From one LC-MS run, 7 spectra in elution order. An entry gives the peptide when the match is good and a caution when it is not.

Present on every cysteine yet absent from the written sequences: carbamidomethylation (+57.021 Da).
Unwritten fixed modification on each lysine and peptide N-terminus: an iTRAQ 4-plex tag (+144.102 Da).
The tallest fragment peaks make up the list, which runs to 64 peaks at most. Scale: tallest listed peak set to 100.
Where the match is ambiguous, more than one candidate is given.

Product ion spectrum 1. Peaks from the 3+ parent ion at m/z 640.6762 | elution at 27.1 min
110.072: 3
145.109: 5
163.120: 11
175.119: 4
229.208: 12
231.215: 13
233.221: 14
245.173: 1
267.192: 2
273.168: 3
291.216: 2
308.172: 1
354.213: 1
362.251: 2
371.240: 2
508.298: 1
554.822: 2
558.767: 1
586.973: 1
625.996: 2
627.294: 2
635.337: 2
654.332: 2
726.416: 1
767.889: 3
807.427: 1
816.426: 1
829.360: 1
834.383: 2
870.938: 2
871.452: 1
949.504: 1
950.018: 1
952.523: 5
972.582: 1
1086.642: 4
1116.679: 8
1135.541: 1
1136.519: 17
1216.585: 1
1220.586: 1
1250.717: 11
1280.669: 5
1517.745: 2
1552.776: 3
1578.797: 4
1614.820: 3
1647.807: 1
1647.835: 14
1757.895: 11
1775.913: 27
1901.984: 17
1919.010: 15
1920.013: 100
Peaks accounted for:
mz,ion
291.216,y1
362.251,y2
952.523,y7
554.822,y8++
767.889,y12++
1647.835,y13
273.168,b1
1216.585,b9
1517.745,y12-NH3
245.173,a1
1920.013,p
110.072,imm H
145.109,cleaved tag
Hits:
1) QLSHSDRPELTQAK plus a sodium ion in place of a proton (+21.982 Da), site not determined 40%

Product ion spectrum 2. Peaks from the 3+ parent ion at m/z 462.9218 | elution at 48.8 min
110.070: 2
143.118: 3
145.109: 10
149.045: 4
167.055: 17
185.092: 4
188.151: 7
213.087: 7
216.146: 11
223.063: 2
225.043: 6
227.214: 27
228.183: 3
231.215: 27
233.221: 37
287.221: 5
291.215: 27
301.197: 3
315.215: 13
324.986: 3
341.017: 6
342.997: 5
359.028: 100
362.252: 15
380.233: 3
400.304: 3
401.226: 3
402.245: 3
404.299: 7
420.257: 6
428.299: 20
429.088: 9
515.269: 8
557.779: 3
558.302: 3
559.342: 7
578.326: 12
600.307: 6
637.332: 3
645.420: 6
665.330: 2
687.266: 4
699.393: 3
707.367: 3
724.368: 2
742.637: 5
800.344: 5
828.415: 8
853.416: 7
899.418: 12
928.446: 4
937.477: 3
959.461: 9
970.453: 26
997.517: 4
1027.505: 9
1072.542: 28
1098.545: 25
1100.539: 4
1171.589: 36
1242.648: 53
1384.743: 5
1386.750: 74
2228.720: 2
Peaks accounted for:
mz,ion
291.215,y1
362.252,y2
578.326,y4
828.415,y6
959.461,y7
1072.542,y8
216.146,b1
315.215,b2
428.299,b3
559.342,b4
188.151,a1
287.221,a2
400.304,a3
1386.750,p
145.109,cleaved tag
Hits:
1) AVLMVESEAK with a sodium ion in place of a proton (+21.982 Da) (unlocalised) 90%
Protein: Polyribonucleotide nucleotidyltransferase (pnp, Q5F9Q7)

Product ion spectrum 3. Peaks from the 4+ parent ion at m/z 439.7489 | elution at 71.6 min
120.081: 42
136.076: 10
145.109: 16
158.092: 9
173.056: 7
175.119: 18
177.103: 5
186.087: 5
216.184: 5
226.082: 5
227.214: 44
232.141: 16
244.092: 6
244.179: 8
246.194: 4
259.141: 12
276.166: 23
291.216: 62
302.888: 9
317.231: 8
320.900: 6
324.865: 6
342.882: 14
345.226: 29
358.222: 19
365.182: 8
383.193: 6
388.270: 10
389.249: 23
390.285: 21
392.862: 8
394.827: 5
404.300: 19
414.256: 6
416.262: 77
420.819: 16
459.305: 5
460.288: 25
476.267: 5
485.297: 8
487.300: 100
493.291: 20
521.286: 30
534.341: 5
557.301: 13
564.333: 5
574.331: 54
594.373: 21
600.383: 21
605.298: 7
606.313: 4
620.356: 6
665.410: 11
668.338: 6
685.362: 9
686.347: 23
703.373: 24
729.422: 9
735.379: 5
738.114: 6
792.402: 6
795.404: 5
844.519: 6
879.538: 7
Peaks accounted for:
mz,ion
291.216,y1
390.285,y2
594.373,y4
665.410,y5
244.179,b1
358.222,b2
521.286,b3
620.356,b4
735.379,b5
792.402,b6
216.184,a1
493.291,a3
244.092,internal N(deam)GA
120.081,imm F
136.076,imm Y
145.109,cleaved tag
Hits:
1) VNYVN(deam)GANIAGFVK via the M+1 peak 90%
Bonds covered: 10 of 13
Residues the ladder does not order: A7-I9, G11-F12

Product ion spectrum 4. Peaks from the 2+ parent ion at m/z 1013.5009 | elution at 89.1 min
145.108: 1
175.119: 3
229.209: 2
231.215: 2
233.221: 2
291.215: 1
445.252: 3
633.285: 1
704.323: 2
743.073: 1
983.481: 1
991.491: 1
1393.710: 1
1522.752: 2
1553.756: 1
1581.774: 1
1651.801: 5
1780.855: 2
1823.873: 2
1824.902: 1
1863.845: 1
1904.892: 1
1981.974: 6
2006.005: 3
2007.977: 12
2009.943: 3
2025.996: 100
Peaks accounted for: no ion series assigned
Hits: no peptide assigned

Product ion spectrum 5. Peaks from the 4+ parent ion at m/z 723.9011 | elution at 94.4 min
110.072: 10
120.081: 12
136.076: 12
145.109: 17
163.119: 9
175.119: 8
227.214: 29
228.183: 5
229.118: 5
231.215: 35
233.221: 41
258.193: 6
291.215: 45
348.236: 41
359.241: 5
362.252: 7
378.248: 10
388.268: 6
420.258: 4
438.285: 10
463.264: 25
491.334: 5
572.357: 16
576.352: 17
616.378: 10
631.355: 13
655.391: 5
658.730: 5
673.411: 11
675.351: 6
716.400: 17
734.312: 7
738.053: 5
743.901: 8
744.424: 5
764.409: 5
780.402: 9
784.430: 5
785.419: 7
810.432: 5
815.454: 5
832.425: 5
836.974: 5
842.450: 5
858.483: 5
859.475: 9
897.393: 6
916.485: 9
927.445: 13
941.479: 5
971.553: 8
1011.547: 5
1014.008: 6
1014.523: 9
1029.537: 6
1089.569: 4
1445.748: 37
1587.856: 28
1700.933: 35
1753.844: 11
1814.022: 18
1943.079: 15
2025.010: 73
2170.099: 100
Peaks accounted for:
mz,ion
291.215,y1
348.236,y2
463.264,y3
576.352,y4
780.402,y6
258.193,b1
359.241,b2
572.357,b4
673.411,b5
743.901,b11++
1587.856,b12
1700.933,b13
1814.022,b14
971.553,b15++
655.391,b5-H2O
785.419,b12-H2O++
842.450,b13-NH3++
145.109,cleaved tag
Hits:
1) LTVNTPAEEKDTLLQAVGM(ox)LN(deam)GK via the M+1 peak 90%
Bonds covered: 14 of 22
Residues the ladder does not order: V3-N4, P6-D11, A16-V17, G18-M19

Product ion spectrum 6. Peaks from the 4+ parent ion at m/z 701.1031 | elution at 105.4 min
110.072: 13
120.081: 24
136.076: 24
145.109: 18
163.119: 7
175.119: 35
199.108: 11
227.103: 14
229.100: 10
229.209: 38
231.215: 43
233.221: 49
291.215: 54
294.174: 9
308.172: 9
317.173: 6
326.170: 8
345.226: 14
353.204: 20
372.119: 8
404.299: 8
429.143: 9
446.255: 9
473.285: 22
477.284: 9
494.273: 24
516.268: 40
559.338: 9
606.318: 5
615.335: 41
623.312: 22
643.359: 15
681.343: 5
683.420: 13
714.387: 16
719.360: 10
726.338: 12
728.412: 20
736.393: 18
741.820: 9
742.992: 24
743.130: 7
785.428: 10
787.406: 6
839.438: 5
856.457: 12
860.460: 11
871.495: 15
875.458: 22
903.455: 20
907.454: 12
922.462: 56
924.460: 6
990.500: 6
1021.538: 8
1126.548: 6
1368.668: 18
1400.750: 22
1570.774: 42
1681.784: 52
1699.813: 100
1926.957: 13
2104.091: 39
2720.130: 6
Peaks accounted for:
mz,ion
175.119,y1
494.273,y4
623.312,y5
736.393,y6
922.462,y8
1021.538,y9
1368.668,y12
1570.774,y14
1699.813,y15
1926.957,y17
353.204,b2
516.268,b3
615.335,b4
308.172,b4++
728.412,b5
875.458,b6
1681.784,b13
719.360,y6-NH3
199.108,internal TP
110.072,imm H
120.081,imm F
136.076,imm Y
145.109,cleaved tag
Hits:
1) AHYVLM(ox)NIETTPEVVGELETAFR with a sodium ion in place of a proton (+21.982 Da); the site is not settled 90%
Protein: Small ribosomal subunit protein bS6 (rpsF, O07813)

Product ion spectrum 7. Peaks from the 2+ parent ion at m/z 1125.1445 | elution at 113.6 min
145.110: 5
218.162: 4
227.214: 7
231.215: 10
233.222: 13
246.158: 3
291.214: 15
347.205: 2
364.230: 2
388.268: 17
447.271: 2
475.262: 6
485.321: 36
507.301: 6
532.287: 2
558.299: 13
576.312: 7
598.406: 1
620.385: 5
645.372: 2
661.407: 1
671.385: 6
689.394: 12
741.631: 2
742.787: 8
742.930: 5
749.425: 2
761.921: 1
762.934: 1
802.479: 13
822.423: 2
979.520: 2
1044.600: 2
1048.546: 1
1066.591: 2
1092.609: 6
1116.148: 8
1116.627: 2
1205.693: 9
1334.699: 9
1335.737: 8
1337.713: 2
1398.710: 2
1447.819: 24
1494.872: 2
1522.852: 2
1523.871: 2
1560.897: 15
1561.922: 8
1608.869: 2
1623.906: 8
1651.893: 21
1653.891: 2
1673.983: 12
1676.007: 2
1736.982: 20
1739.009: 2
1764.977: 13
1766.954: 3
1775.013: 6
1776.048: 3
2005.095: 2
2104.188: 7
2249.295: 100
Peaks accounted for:
mz,ion
291.214,y1
388.268,y2
485.321,y3
598.406,y4
749.425,y5
979.520,y7
1092.609,y8
1205.693,y9
1447.819,y11
1560.897,y12
1673.983,y13
1775.013,y14
246.158,b1
347.205,b2
475.262,b3
576.312,b4
689.394,b5
802.479,b6
1044.600,b8
1651.893,b13
1764.977,b14
558.299,b4-H2O
671.385,b5-H2O
218.162,a1
447.271,a3
1736.982,a14
1116.148,p-H2O++
1116.627,p-NH3++
2249.295,p
145.110,cleaved tag
Hits:
1) TTQTLLIELLTEELPPK with a sodium ion in place of a proton (+21.982 Da) (unlocalised) 90%
Protein: Glycine--tRNA ligase beta subunit (glyS, Q5F4Y7)

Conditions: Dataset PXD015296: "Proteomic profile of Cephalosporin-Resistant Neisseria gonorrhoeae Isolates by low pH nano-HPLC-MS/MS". Taxonomy: Neisseria gonorrhoeae. Recorded for this sample: material: cells; medium: GC agar; time: 20 h growth; extract: whole-cell lysate, tryptic peptides; itraq channels: reference strain ATCC 49226 (114) and three cephalosporin-resistant clinical isolates (115, 116, 117). Enzyme used for proteolysis: trypsin. Acquisition instrument: Q Exactive.